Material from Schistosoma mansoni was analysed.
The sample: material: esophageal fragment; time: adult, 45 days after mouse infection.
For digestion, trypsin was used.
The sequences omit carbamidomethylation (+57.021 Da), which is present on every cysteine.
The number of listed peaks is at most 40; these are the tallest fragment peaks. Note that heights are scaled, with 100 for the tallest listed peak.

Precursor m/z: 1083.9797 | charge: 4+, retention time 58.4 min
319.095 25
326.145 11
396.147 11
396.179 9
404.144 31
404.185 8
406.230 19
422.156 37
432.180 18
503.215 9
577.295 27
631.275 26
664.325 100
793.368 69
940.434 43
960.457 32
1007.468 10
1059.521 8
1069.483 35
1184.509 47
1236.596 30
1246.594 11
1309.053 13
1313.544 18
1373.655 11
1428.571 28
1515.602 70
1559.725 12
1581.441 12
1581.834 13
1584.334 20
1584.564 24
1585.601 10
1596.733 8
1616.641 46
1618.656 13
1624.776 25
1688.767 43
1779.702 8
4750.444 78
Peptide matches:
* (+42.01)-M(+15.99)EIQAIHQNLHWEPNNIQNANYTSDEDEFESGNSTAK (near certain)
Modifications: acetylation on the N-terminus and oxidation on M1; Chemical formula: C183H270N52O69S; Calculated monoisotopic mass: 4331.8938 Da; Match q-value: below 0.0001; Organism: Schistosoma mansoni; Neutral mass: 4331.890 Da
Interpreted peaks:
m/z 406.230: y4
m/z 577.295: y6
m/z 664.325: y7
m/z 793.368: y8
m/z 940.434: y9
m/z 1069.483: y10
m/z 1184.509: y11
m/z 1313.544: y12
m/z 1428.571: y13
m/z 1515.602: y14
m/z 1616.641: y15
m/z 1779.702: y16
m/z 319.095: b2
m/z 432.180: b3
m/z 631.275: b5
m/z 1236.596: b10
m/z 1373.655: b11
m/z 1559.725: b12
m/z 1688.767: b13
m/z 1007.468: b16++
m/z 1059.521: b9-CH4SO
m/z 1624.776: b13-CH4SO
m/z 404.185: a3
m/z 326.145: int(PNN)